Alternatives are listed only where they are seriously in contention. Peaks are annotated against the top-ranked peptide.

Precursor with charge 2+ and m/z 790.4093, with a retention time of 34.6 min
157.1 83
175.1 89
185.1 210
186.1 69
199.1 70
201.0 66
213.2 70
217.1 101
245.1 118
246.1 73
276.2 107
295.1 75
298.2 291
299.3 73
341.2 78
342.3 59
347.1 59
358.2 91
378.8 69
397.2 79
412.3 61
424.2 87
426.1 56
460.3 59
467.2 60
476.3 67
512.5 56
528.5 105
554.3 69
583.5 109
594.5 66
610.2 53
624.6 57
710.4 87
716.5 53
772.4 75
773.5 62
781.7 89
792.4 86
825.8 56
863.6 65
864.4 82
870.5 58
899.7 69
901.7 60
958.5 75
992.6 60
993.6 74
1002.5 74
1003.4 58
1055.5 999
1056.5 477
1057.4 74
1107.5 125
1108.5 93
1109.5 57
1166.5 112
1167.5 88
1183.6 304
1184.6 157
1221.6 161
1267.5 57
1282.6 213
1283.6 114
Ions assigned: 175.1 [y1 +R], 467.2 [y3 +YE], 710.4 [y5 +NE], 958.5 [y7 +TF], 1055.5 [y8 +P], 528.5 [y8²⁺], 1183.6 [y9 +Q], 1282.6 [y10 +V], 185.1 [b2 +AL], 298.2 [b3 +I], 397.2 [b4 +V], 870.5 [b8], 1166.5 [y9-NH3], 583.5 [y9-H2O²⁺], 594.5 [a6], 157.1 [a2 or y1-H2O], 781.7 [precursor-H2O²⁺], 1056.5 [y8 isotope], 1167.5 [y9-NH3 isotope], 1184.6 [y9 isotope], 1283.6 [y10 isotope]
What it could be:
* ALIVQPTFNEYER (confidence 99%)
Monoisotopic mass: 1578.8042 Da
Precursor error: -0.1 ppm
Intensity explained: 55%
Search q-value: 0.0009
Precursor neutral mass: 1578.804 Da
Order taken from the database: A1-L2, T7-F8, N9-E10, Y11-E12

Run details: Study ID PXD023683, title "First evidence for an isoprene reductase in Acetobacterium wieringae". Recorded for this sample: organism: enrichment culture (Acetobacterium wieringae and Comamonas sp.); material: cells; medium: H2/bicarbonate minimal medium; treatment: isoprene; time: 10 days. Proteins were subjected to digestion with trypsin. The fragmentation method was HCD, and the measurements were made on Orbitrap Fusion Lumos. Fragment masses are of low resolution, good to about 0.5 m/z.